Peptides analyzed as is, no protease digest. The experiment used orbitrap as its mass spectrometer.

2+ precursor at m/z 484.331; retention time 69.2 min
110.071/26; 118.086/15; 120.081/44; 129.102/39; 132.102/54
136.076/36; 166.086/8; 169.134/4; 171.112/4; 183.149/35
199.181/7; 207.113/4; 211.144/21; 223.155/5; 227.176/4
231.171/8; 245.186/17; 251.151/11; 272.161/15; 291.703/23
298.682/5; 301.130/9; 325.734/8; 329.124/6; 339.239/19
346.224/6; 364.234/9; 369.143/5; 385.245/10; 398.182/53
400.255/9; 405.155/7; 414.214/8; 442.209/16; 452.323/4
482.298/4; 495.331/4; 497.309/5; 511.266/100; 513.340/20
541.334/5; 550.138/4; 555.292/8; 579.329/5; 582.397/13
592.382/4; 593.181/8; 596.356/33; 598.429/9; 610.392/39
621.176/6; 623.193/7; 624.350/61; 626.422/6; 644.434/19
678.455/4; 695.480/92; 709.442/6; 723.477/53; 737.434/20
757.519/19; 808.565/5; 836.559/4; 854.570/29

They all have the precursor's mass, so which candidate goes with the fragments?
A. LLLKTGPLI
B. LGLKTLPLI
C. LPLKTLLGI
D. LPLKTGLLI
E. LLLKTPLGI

The answer is D. Count the b and y ions that match: 7 for A, 8 for B, 7 for C, 10 for D and 4 for E.

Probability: 0.99
Fragment assignments:
  132.10 y1
  183.15 a2
  211.14 b2
  227.18 y2-H2O
  245.19 y2
  272.16 int(TGL)
  339.24 int(PLK)
  385.25 int(TGLL)
  400.26 int(LKTG)
  452.32 b4
  497.31 int(PLKTG)
  582.40 a6
  592.38 b6-H2O
  610.39 b6
  626.42 y6-H2O
  644.43 y6
  695.48 a7
  723.48 b7
  757.52 y7
  808.57 a8
  836.56 b8
  854.57 y8